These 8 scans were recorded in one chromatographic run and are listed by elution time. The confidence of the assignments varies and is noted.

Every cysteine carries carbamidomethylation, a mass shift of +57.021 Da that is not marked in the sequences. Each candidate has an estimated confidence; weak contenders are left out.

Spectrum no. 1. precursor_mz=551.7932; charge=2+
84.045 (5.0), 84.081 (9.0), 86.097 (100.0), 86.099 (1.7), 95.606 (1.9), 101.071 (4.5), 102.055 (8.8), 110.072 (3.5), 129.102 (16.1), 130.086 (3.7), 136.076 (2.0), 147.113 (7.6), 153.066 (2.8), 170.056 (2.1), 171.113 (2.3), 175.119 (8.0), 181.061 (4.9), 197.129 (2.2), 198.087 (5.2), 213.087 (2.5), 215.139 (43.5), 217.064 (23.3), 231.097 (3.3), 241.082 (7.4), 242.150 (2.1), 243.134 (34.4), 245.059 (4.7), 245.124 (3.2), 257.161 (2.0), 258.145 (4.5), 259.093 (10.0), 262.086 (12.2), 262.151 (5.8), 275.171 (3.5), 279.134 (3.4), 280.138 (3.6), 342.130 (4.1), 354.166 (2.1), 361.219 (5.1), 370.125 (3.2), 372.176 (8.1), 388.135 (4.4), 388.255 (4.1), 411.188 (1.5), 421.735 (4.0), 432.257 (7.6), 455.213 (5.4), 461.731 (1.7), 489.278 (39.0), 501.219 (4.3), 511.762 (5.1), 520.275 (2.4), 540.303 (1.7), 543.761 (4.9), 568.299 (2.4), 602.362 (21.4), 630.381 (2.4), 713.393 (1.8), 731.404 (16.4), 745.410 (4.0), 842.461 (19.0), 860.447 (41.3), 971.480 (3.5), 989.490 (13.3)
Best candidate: IEEEIGAVSR, confident
Error: +4.8 ppm
Intensity explained: 69%
Bonds covered: 9 of 9
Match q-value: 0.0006
Residues whose order the peaks leave open: none
Identified fragments:
84.045 (5.0) imm E-H2O, 84.081 (9.0) n/a, 86.097 (100.0) imm L/I, 86.099 (1.7) n/a, 95.606 (1.9) n/a, 101.071 (4.5) n/a, 102.055 (8.8) imm E, 110.072 (3.5) n/a, 129.102 (16.1) n/a, 130.086 (3.7) n/a, 136.076 (2.0) n/a, 147.113 (7.6) n/a, 153.066 (2.8) n/a, 170.056 (2.1) n/a, 171.113 (2.3) IG internal, 175.119 (8.0) y1, 181.061 (4.9) n/a, 197.129 (2.2) n/a, 198.087 (5.2) n/a, 213.087 (2.5) n/a, 215.139 (43.5) a2, 217.064 (23.3) n/a, 231.097 (3.3) EE-CO internal, 241.082 (7.4) EE-H2O internal, 242.150 (2.1) IGA internal, 243.134 (34.4) b2, 245.059 (4.7) n/a, 245.124 (3.2) y2-NH3, 257.161 (2.0) n/a, 258.145 (4.5) AVS internal, 259.093 (10.0) EE internal, 262.086 (12.2) n/a, 262.151 (5.8) y2, 275.171 (3.5) n/a, 279.134 (3.4) n/a, 280.138 (3.6) n/a, 342.130 (4.1) n/a, 354.166 (2.1) b3-H2O, 361.219 (5.1) y3, 370.125 (3.2) EEE-H2O internal, 372.176 (8.1) b3, 388.135 (4.4) EEE internal, 388.255 (4.1) n/a, 411.188 (1.5) n/a, 421.735 (4.0) n/a, 432.257 (7.6) y4, 455.213 (5.4) n/a, 461.731 (1.7) n/a, 489.278 (39.0) y5, 501.219 (4.3) b4, 511.762 (5.1) n/a, 520.275 (2.4) n/a, 540.303 (1.7) n/a, 543.761 (4.9) n/a, 568.299 (2.4) n/a, 602.362 (21.4) y6, 630.381 (2.4) n/a, 713.393 (1.8) y7-H2O, 731.404 (16.4) y7, 745.410 (4.0) n/a, 842.461 (19.0) n/a, 860.447 (41.3) y8, 971.480 (3.5) y9-H2O, 989.490 (13.3) y9

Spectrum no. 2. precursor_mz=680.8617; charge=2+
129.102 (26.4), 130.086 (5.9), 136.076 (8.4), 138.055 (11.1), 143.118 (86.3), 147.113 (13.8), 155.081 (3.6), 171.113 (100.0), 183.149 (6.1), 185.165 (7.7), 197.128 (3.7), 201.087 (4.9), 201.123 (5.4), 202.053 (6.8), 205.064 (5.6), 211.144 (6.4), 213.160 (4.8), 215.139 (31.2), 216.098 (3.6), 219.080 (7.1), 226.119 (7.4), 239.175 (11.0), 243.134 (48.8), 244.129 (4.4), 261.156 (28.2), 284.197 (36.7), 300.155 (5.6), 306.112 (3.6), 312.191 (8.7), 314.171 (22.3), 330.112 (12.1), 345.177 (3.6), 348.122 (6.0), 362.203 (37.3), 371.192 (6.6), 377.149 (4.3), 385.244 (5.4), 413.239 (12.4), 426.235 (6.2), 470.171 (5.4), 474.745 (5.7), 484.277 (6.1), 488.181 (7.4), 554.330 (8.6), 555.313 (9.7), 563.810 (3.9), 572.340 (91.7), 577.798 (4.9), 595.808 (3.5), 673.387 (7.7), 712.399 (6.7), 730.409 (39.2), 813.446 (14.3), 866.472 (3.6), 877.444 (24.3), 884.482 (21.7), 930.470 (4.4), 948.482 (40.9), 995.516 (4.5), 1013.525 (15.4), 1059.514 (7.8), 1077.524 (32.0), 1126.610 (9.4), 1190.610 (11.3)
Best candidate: AVIEAM[Oxidation]GTPLTNK, confident
Error: +1.5 ppm
Intensity explained: 91%
Bonds covered: 10 of 12
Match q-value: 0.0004
Residues whose order the peaks leave open: A1-V2, P9-L10
Identified fragments:
129.102 (26.4) y1-H2O, 130.086 (5.9) y1-NH3, 136.076 (8.4) n/a, 138.055 (11.1) n/a, 143.118 (86.3) a2, 147.113 (13.8) y1, 155.081 (3.6) n/a, 171.113 (100.0) b2, 183.149 (6.1) PL-CO internal, 185.165 (7.7) VI-CO internal, 197.128 (3.7) LT-H2O internal, 201.087 (4.9) EA internal, 201.123 (5.4) n/a, 202.053 (6.8) n/a, 205.064 (5.6) M[Oxidation]G internal, 211.144 (6.4) PL internal, 213.160 (4.8) VI internal, 215.139 (31.2) LT internal, 216.098 (3.6) TN internal, 219.080 (7.1) AM[Oxidation] internal, 226.119 (7.4) n/a, 239.175 (11.0) n/a, 243.134 (48.8) IE internal, 244.129 (4.4) y2-NH3, 261.156 (28.2) y2, 284.197 (36.7) b3, 300.155 (5.6) n/a, 306.112 (3.6) M[Oxidation]GT internal, 312.191 (8.7) TPL internal, 314.171 (22.3) IEA internal, 330.112 (12.1) EAM[Oxidation]-H2O internal, 345.177 (3.6) y3-NH3, 348.122 (6.0) EAM[Oxidation] internal, 362.203 (37.3) y3, 371.192 (6.6) n/a, 377.149 (4.3) AM[Oxidation]GT internal, 385.244 (5.4) a4, 413.239 (12.4) b4, 426.235 (6.2) PLTN internal, 470.171 (5.4) n/a, 474.745 (5.7) y9++, 484.277 (6.1) b5, 488.181 (7.4) n/a, 554.330 (8.6) y5-H2O, 555.313 (9.7) y5-NH3, 563.810 (3.9) y11-CH4SO++, 572.340 (91.7) y5, 577.798 (4.9) n/a, 595.808 (3.5) y11++, 673.387 (7.7) y6, 712.399 (6.7) y7-H2O, 730.409 (39.2) y7, 813.446 (14.3) y8-CH4SO, 866.472 (3.6) n/a, 877.444 (24.3) y8, 884.482 (21.7) y9-CH4SO, 930.470 (4.4) y9-H2O, 948.482 (40.9) y9, 995.516 (4.5) n/a, 1013.525 (15.4) y10-CH4SO, 1059.514 (7.8) y10-H2O, 1077.524 (32.0) y10, 1126.610 (9.4) y11-CH4SO, 1190.610 (11.3) y11

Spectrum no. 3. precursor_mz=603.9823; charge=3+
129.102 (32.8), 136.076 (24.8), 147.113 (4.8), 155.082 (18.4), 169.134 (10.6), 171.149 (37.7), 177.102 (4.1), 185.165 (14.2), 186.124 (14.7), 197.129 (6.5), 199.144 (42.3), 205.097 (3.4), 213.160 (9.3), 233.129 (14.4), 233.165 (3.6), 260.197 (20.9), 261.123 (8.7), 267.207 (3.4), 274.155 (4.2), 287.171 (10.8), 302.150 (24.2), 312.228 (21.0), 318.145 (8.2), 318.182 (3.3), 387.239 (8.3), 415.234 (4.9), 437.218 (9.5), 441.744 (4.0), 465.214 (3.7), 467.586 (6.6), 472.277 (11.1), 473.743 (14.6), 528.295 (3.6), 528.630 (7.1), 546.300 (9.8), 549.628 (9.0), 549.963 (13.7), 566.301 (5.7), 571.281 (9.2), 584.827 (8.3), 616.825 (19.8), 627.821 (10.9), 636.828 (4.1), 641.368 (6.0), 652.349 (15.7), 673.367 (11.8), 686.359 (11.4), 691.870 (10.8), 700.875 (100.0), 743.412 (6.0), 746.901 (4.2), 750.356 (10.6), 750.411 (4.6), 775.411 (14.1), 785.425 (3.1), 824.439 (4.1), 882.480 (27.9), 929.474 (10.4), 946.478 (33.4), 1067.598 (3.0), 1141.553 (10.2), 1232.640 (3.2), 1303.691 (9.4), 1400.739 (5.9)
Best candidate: YPGFITGKPVGM[Oxidation]GGSLGR, probable
Error: +0.4 ppm
Intensity explained: 41%
Bonds covered: 9 of 17
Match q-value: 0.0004
Residues whose order the peaks leave open: G7-K8, P9-V10, G11-M12, G13-R18
Identified fragments:
129.102 (32.8) n/a, 136.076 (24.8) imm Y, 147.113 (4.8) n/a, 155.082 (18.4) n/a, 169.134 (10.6) n/a, 171.149 (37.7) n/a, 177.102 (4.1) n/a, 185.165 (14.2) n/a, 186.124 (14.7) n/a, 197.129 (6.5) n/a, 199.144 (42.3) n/a, 205.097 (3.4) n/a, 213.160 (9.3) n/a, 233.129 (14.4) a2, 233.165 (3.6) n/a, 260.197 (20.9) n/a, 261.123 (8.7) b2, 267.207 (3.4) n/a, 274.155 (4.2) n/a, 287.171 (10.8) TGK internal, 302.150 (24.2) PGF internal, 312.228 (21.0) n/a, 318.145 (8.2) b3, 318.182 (3.3) GFI internal, 387.239 (8.3) n/a, 415.234 (4.9) y4-NH3, 437.218 (9.5) a4, 441.744 (4.0) y10-CH4SO++, 465.214 (3.7) b4, 467.586 (6.6) n/a, 472.277 (11.1) n/a, 473.743 (14.6) y10++, 528.295 (3.6) n/a, 528.630 (7.1) n/a, 546.300 (9.8) y6, 549.628 (9.0) y17+++, 549.963 (13.7) y17+++ M+1, 566.301 (5.7) y12++, 571.281 (9.2) n/a, 584.827 (8.3) y13-CH4SO++, 616.825 (19.8) y13++, 627.821 (10.9) n/a, 636.828 (4.1) n/a, 641.368 (6.0) y14-CH4SO++, 652.349 (15.7) n/a, 673.367 (11.8) y14++, 686.359 (11.4) y8-CH4SO, 691.870 (10.8) n/a, 700.875 (100.0) n/a, 743.412 (6.0) y16-CH4SO++, 746.901 (4.2) y15++, 750.356 (10.6) y8, 750.411 (4.6) n/a, 775.411 (14.1) y16++, 785.425 (3.1) y9-CH4SO, 824.439 (4.1) n/a, 882.480 (27.9) y10-CH4SO, 929.474 (10.4) n/a, 946.478 (33.4) y10, 1067.598 (3.0) y12-CH4SO, 1141.553 (10.2) n/a, 1232.640 (3.2) y13, 1303.691 (9.4) n/a, 1400.739 (5.9) n/a
Apparently also in the isolation window: VVIVPPEKDSFKPDLK/3 at m/z 604.35, with 147.113 [y1], 199.144 [b2], 260.197 [y2], 312.228 [b3], 472.277 [y4], 1303.691 [y11], 1400.739 [y12]

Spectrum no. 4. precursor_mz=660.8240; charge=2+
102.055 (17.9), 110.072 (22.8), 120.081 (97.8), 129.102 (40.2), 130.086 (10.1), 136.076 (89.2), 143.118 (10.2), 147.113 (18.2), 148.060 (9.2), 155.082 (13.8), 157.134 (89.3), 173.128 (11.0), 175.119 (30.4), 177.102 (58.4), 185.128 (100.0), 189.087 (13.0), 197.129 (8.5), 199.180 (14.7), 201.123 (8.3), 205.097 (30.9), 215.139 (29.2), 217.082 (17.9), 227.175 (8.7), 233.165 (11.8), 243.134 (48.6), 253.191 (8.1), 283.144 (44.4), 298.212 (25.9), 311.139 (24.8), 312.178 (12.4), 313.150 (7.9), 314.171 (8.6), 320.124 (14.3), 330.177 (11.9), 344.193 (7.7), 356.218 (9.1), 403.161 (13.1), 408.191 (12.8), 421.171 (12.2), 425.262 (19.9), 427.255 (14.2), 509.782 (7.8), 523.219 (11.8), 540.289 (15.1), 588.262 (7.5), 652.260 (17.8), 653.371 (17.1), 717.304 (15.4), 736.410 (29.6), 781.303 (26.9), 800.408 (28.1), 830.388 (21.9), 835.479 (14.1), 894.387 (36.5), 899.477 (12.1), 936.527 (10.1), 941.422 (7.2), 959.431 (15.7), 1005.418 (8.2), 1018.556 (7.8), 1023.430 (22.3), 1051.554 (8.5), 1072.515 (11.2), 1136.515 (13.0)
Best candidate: ALLELEEDNM[Oxidation]K, confident
Error: +4.2 ppm
Intensity explained: 39%
Bonds covered: 8 of 10
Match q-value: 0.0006
Residues whose order the peaks leave open: A1-L2, N9-M10
Identified fragments:
102.055 (17.9) imm E, 110.072 (22.8) n/a, 120.081 (97.8) n/a, 129.102 (40.2) y1-H2O, 130.086 (10.1) y1-NH3, 136.076 (89.2) n/a, 143.118 (10.2) n/a, 147.113 (18.2) y1, 148.060 (9.2) n/a, 155.082 (13.8) n/a, 157.134 (89.3) a2, 173.128 (11.0) n/a, 175.119 (30.4) n/a, 177.102 (58.4) n/a, 185.128 (100.0) b2, 189.087 (13.0) n/a, 197.129 (8.5) n/a, 199.180 (14.7) n/a, 201.123 (8.3) n/a, 205.097 (30.9) n/a, 215.139 (29.2) n/a, 217.082 (17.9) n/a, 227.175 (8.7) n/a, 233.165 (11.8) n/a, 243.134 (48.6) n/a, 253.191 (8.1) n/a, 283.144 (44.4) n/a, 298.212 (25.9) b3, 311.139 (24.8) n/a, 312.178 (12.4) n/a, 313.150 (7.9) n/a, 314.171 (8.6) n/a, 320.124 (14.3) n/a, 330.177 (11.9) n/a, 344.193 (7.7) y3-CH4SO, 356.218 (9.1) LLE internal, 403.161 (13.1) n/a, 408.191 (12.8) y3, 421.171 (12.2) n/a, 425.262 (19.9) n/a, 427.255 (14.2) b4, 509.782 (7.8) n/a, 523.219 (11.8) y4, 540.289 (15.1) n/a, 588.262 (7.5) y5-CH4SO, 652.260 (17.8) y5, 653.371 (17.1) n/a, 717.304 (15.4) y6-CH4SO, 736.410 (29.6) n/a, 781.303 (26.9) y6, 800.408 (28.1) n/a, 830.388 (21.9) y7-CH4SO, 835.479 (14.1) n/a, 894.387 (36.5) y7, 899.477 (12.1) n/a, 936.527 (10.1) n/a, 941.422 (7.2) n/a, 959.431 (15.7) y8-CH4SO, 1005.418 (8.2) y8-H2O, 1018.556 (7.8) n/a, 1023.430 (22.3) y8, 1051.554 (8.5) n/a, 1072.515 (11.2) y9-CH4SO, 1136.515 (13.0) y9

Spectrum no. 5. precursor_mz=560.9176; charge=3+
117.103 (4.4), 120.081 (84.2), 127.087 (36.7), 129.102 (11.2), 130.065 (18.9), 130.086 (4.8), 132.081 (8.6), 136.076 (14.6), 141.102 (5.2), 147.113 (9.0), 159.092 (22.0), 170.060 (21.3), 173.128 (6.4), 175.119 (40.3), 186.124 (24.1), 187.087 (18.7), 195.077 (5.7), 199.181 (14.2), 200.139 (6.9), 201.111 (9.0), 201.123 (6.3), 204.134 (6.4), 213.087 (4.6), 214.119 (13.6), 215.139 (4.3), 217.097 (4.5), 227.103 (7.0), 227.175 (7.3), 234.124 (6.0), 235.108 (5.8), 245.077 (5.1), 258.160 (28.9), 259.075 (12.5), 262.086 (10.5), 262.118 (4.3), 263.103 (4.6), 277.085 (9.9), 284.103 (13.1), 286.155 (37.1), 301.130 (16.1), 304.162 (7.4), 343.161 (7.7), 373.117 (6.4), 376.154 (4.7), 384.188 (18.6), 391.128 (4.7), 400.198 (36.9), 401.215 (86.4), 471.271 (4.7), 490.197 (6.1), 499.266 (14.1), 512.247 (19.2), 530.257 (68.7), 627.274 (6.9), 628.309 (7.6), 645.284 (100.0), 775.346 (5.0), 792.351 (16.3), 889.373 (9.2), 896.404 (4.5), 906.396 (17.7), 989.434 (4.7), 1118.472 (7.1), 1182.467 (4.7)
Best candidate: VWNVEM[Oxidation]NFDEPER, confident
Error: +3.6 ppm
Intensity explained: 76%
Bonds covered: 11 of 12
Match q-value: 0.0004
Residues whose order the peaks leave open: V1-W2
Identified fragments:
117.103 (4.4) n/a, 120.081 (84.2) imm F, 127.087 (36.7) n/a, 129.102 (11.2) n/a, 130.065 (18.9) n/a, 130.086 (4.8) n/a, 132.081 (8.6) n/a, 136.076 (14.6) n/a, 141.102 (5.2) n/a, 147.113 (9.0) n/a, 159.092 (22.0) imm W, 170.060 (21.3) n/a, 173.128 (6.4) n/a, 175.119 (40.3) y1, 186.124 (24.1) NV-CO internal, 187.087 (18.7) n/a, 195.077 (5.7) n/a, 199.181 (14.2) n/a, 200.139 (6.9) n/a, 201.111 (9.0) y3++, 201.123 (6.3) n/a, 204.134 (6.4) n/a, 213.087 (4.6) n/a, 214.119 (13.6) NV internal, 215.139 (4.3) n/a, 217.097 (4.5) n/a, 227.103 (7.0) EP internal, 227.175 (7.3) n/a, 234.124 (6.0) NF-CO internal, 235.108 (5.8) FD-CO internal, 245.077 (5.1) DE internal, 258.160 (28.9) a2, 259.075 (12.5) EM[Oxidation]-H2O internal, 262.086 (10.5) M[Oxidation]N internal, 262.118 (4.3) NF internal, 263.103 (4.6) FD internal, 277.085 (9.9) EM[Oxidation] internal, 284.103 (13.1) n/a, 286.155 (37.1) b2, 301.130 (16.1) WN internal, 304.162 (7.4) y2, 343.161 (7.7) NVE internal, 373.117 (6.4) EM[Oxidation]N-H2O internal, 376.154 (4.7) VEM[Oxidation] internal, 384.188 (18.6) y3-NH3, 391.128 (4.7) EM[Oxidation]N internal, 400.198 (36.9) b3, 401.215 (86.4) y3, 471.271 (4.7) a4, 490.197 (6.1) NVEM[Oxidation] internal, 499.266 (14.1) b4, 512.247 (19.2) y4-H2O, 530.257 (68.7) y4, 627.274 (6.9) y5-H2O, 628.309 (7.6) b5, 645.284 (100.0) y5, 775.346 (5.0) b6, 792.351 (16.3) y6, 889.373 (9.2) n/a, 896.404 (4.5) n/a, 906.396 (17.7) y7, 989.434 (4.7) y8-CH4SO, 1118.472 (7.1) y9-CH4SO, 1182.467 (4.7) y9

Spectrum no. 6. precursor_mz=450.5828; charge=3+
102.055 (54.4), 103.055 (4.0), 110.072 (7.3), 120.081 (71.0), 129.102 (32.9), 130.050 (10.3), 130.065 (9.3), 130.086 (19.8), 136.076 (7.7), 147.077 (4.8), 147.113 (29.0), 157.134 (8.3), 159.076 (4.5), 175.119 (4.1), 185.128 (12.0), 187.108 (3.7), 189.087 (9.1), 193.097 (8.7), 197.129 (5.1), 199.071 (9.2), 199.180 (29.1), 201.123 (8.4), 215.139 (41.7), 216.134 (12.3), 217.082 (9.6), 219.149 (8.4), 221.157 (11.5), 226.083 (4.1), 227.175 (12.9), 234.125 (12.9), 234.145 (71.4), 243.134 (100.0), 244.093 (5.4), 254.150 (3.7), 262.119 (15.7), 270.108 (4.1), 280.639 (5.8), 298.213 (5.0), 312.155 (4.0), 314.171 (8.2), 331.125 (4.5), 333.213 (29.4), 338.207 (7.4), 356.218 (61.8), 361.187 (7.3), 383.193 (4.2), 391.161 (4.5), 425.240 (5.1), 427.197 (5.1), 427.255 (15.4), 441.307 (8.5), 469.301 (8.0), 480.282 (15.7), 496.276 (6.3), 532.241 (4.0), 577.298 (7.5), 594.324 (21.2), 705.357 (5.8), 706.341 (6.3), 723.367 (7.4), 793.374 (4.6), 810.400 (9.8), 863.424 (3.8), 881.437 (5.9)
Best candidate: IELIASENFVSK, confident
Error: +2.0 ppm
Intensity explained: 85%
Bonds covered: 10 of 11
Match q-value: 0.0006
Residues whose order the peaks leave open: I1-E2
Identified fragments:
102.055 (54.4) imm E, 103.055 (4.0) n/a, 110.072 (7.3) n/a, 120.081 (71.0) imm F, 129.102 (32.9) y1-H2O, 130.050 (10.3) n/a, 130.065 (9.3) n/a, 130.086 (19.8) y1-NH3, 136.076 (7.7) n/a, 147.077 (4.8) n/a, 147.113 (29.0) y1, 157.134 (8.3) IA-CO internal, 159.076 (4.5) AS internal, 175.119 (4.1) n/a, 185.128 (12.0) IA internal, 187.108 (3.7) VS internal, 189.087 (9.1) SE-CO internal, 193.097 (8.7) n/a, 197.129 (5.1) n/a, 199.071 (9.2) SE-H2O internal, 199.180 (29.1) LI-CO internal, 201.123 (8.4) n/a, 215.139 (41.7) a2, 216.134 (12.3) y2-H2O, 217.082 (9.6) SE internal, 219.149 (8.4) n/a, 221.157 (11.5) n/a, 226.083 (4.1) EN-H2O internal, 227.175 (12.9) LI internal, 234.125 (12.9) NF-CO internal, 234.145 (71.4) y2, 243.134 (100.0) b2, 244.093 (5.4) EN internal, 254.150 (3.7) n/a, 262.119 (15.7) NF internal, 270.108 (4.1) n/a, 280.639 (5.8) n/a, 298.213 (5.0) LIA internal, 312.155 (4.0) n/a, 314.171 (8.2) n/a, 331.125 (4.5) SEN internal, 333.213 (29.4) y3, 338.207 (7.4) b3-H2O, 356.218 (61.8) b3, 361.187 (7.3) NFV internal, 383.193 (4.2) n/a, 391.161 (4.5) ENF internal, 425.240 (5.1) n/a, 427.197 (5.1) n/a, 427.255 (15.4) ELIA internal, 441.307 (8.5) a4, 469.301 (8.0) b4, 480.282 (15.7) y4, 496.276 (6.3) n/a, 532.241 (4.0) n/a, 577.298 (7.5) y5-NH3, 594.324 (21.2) y5, 705.357 (5.8) y6-H2O, 706.341 (6.3) y6-NH3, 723.367 (7.4) y6, 793.374 (4.6) y7-NH3, 810.400 (9.8) y7, 863.424 (3.8) y8-H2O, 881.437 (5.9) y8

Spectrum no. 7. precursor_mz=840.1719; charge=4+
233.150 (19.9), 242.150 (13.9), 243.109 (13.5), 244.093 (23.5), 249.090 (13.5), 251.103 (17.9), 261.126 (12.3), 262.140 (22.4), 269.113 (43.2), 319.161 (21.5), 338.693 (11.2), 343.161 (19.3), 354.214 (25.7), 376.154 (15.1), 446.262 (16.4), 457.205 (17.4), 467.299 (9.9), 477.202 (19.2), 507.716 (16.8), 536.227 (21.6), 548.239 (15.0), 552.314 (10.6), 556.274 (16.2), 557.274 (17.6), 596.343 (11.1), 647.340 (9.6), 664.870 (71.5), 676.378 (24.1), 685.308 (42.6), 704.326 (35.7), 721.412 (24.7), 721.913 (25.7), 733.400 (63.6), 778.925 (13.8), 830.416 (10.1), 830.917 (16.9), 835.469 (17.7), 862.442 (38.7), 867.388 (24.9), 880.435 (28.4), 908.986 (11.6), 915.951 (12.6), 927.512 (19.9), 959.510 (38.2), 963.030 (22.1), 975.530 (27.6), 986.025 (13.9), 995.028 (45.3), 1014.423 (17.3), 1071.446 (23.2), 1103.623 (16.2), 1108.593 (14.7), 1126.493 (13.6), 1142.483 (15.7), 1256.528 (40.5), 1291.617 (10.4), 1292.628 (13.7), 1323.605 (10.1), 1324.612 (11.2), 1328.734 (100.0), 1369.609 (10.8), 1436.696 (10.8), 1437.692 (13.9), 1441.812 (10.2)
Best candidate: YPQSVEYM[Oxidation]GANIATM[Oxidation]LDIPQKLEGPGYALR, possible; PYQSVEYM[Oxidation]GANIATM[Oxidation]LDIPQKLEGPGYALR, possible
The order of two neighbouring residues is in doubt.
Identified fragments for the first candidate:
233.150 (19.9) n/a, 242.150 (13.9) n/a, 243.109 (13.5) GAN internal, 244.093 (23.5) n/a, 249.090 (13.5) TM[Oxidation] internal, 251.103 (17.9) n/a, 261.126 (12.3) b2, 262.140 (22.4) n/a, 269.113 (43.2) n/a, 319.161 (21.5) n/a, 338.693 (11.2) y6++, 343.161 (19.3) n/a, 354.214 (25.7) PQK internal, 376.154 (15.1) M[Oxidation]LD internal, 446.262 (16.4) n/a, 457.205 (17.4) n/a, 467.299 (9.9) IPQK internal, 477.202 (19.2) TM[Oxidation]LD internal, 507.716 (16.8) n/a, 536.227 (21.6) n/a, 548.239 (15.0) n/a, 552.314 (10.6) y10++, 556.274 (16.2) n/a, 557.274 (17.6) b5-H2O, 596.343 (11.1) PQKLE internal, 647.340 (9.6) n/a, 664.870 (71.5) y12++, 676.378 (24.1) y6, 685.308 (42.6) n/a, 704.326 (35.7) b6, 721.412 (24.7) y13++, 721.913 (25.7) y13++ M+1, 733.400 (63.6) y7, 778.925 (13.8) y14++, 830.416 (10.1) n/a, 830.917 (16.9) n/a, 835.469 (17.7) y15++, 862.442 (38.7) y8, 867.388 (24.9) b7, 880.435 (28.4) n/a, 908.986 (11.6) y16++, 915.951 (12.6) n/a, 927.512 (19.9) y17-CH4SO++, 959.510 (38.2) y17++, 963.030 (22.1) y18-CH4SO++, 975.530 (27.6) y9, 986.025 (13.9) y18-H2O++, 995.028 (45.3) y18++, 1014.423 (17.3) b8, 1071.446 (23.2) b9, 1103.623 (16.2) y10, 1108.593 (14.7) y20++, 1126.493 (13.6) n/a, 1142.483 (15.7) b10, 1256.528 (40.5) b11, 1291.617 (10.4) n/a, 1292.628 (13.7) n/a, 1323.605 (10.1) n/a, 1324.612 (11.2) n/a, 1328.734 (100.0) y12, 1369.609 (10.8) b12, 1436.696 (10.8) n/a, 1437.692 (13.9) n/a, 1441.812 (10.2) y13

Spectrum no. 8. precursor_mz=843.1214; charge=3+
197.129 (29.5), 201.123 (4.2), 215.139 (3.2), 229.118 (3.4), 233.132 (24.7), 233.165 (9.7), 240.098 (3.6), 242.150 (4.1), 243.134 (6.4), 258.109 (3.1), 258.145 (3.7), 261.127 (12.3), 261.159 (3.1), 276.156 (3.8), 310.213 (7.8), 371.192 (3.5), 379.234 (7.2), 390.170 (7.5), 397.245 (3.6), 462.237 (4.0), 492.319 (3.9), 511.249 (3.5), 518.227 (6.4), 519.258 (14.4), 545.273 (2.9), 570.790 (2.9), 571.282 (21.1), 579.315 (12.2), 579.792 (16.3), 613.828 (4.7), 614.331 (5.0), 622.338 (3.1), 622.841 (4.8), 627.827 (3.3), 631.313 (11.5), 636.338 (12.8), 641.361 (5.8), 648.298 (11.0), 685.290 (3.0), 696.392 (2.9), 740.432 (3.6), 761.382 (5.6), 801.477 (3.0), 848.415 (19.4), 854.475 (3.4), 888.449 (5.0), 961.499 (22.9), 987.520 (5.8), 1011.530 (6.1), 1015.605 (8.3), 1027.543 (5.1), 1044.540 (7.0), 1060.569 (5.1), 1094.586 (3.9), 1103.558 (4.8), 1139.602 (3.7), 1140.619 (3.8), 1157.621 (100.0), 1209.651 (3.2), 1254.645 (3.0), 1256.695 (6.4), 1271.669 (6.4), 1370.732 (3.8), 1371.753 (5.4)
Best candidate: M[Oxidation]IEQLKEVGNIVPVISIEGWEK, confident
Error: +0.8 ppm
Intensity explained: 80%
Bonds covered: 18 of 21
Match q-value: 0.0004
Residues whose order the peaks leave open: M1-I2, K6-E7, E21-K22
Identified fragments:
197.129 (29.5) b2-CH4SO, 201.123 (4.2) IS internal, 215.139 (3.2) IE-CO internal, 229.118 (3.4) EV internal, 233.132 (24.7) a2, 233.165 (9.7) n/a, 240.098 (3.6) EQ-H2O internal, 242.150 (4.1) QL internal, 243.134 (6.4) IE internal, 258.109 (3.1) EQ internal, 258.145 (3.7) y2-H2O, 261.127 (12.3) b2, 261.159 (3.1) n/a, 276.156 (3.8) y2, 310.213 (7.8) IVP internal, 371.192 (3.5) IEQ internal, 379.234 (7.2) n/a, 390.170 (7.5) b3, 397.245 (3.6) PVIS internal, 462.237 (4.0) y3, 492.319 (3.9) n/a, 511.249 (3.5) n/a, 518.227 (6.4) b4, 519.258 (14.4) y4, 545.273 (2.9) n/a, 570.790 (2.9) b10-H2O++, 571.282 (21.1) b10-NH3++, 579.315 (12.2) y10++, 579.792 (16.3) b10++, 613.828 (4.7) n/a, 614.331 (5.0) n/a, 622.338 (3.1) n/a, 622.841 (4.8) n/a, 627.827 (3.3) b11-NH3++, 631.313 (11.5) b5, 636.338 (12.8) b11++, 641.361 (5.8) n/a, 648.298 (11.0) y5, 685.290 (3.0) n/a, 696.392 (2.9) n/a, 740.432 (3.6) n/a, 761.382 (5.6) y6, 801.477 (3.0) n/a, 848.415 (19.4) y7, 854.475 (3.4) n/a, 888.449 (5.0) b7, 961.499 (22.9) y8, 987.520 (5.8) b8, 1011.530 (6.1) n/a, 1015.605 (8.3) n/a, 1027.543 (5.1) n/a, 1044.540 (7.0) b9, 1060.569 (5.1) y9, 1094.586 (3.9) b10-CH4SO, 1103.558 (4.8) n/a, 1139.602 (3.7) y10-H2O, 1140.619 (3.8) n/a, 1157.621 (100.0) y10, 1209.651 (3.2) n/a, 1254.645 (3.0) b11-NH3, 1256.695 (6.4) y11, 1271.669 (6.4) b11, 1370.732 (3.8) b12, 1371.753 (5.4) n/a

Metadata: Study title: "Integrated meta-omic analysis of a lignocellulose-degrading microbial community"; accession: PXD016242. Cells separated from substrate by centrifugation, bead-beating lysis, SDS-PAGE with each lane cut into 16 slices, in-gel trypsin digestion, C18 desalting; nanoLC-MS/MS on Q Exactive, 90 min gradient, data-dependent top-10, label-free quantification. The sample: organism: SEM1b microbial consortium (Ruminiclostridium thermocellum, Coprothermobacter proteolyticus, Methanothermobacter thermautotrophicus and others); material: cells from culture; medium: spruce cellulose medium; time: 38 h. The digesting enzyme was trypsin. Instrument = Q Exactive; fragmentation = HCD.